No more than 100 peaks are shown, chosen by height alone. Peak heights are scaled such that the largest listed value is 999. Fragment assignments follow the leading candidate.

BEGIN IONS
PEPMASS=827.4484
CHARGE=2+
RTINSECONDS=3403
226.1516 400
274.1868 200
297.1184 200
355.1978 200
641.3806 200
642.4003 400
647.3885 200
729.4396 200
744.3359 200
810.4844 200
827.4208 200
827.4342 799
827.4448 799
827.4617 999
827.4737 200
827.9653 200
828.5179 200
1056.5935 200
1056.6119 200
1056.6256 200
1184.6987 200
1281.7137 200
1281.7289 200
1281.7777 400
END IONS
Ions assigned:
m/z 274.1868: y2 +VR
m/z 642.4003: y6
m/z 729.4396: y7 +S
m/z 1056.6119: y10 +EVV
m/z 1184.6987: y11 +K
m/z 1281.7289: y12 +P
m/z 641.3806: y12++
m/z 810.4844: y8-H2O
m/z 827.4448: precursor++
m/z 355.1978: int(PKE)
Best hit: GDEAPKEVVSLGPTVR 0.90
Elemental formula: C71H120N20O25
Calculated mass: 1652.8733 Da
Bonds covered: 6 of 15
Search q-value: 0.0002
Protein match: Small ribosomal subunit protein uS11 (RPS14, P46295)
Protein's organism: Chlamydomonas reinhardtii
Neutral mass: 1652.882 Da

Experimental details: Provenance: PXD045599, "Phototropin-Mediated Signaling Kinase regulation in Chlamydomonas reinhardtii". Taxonomy: Chlamydomonas reinhardtii. Phosphoproteomics of Chlamydomonas reinhardtii wild type and phototropin mutant cells to find kinases in the phototropin signaling pathway. Cells were dark acclimated and then exposed to blue light. The proteins underwent trypsin digestion. Instrument of acquisition: TripleTOF 5600.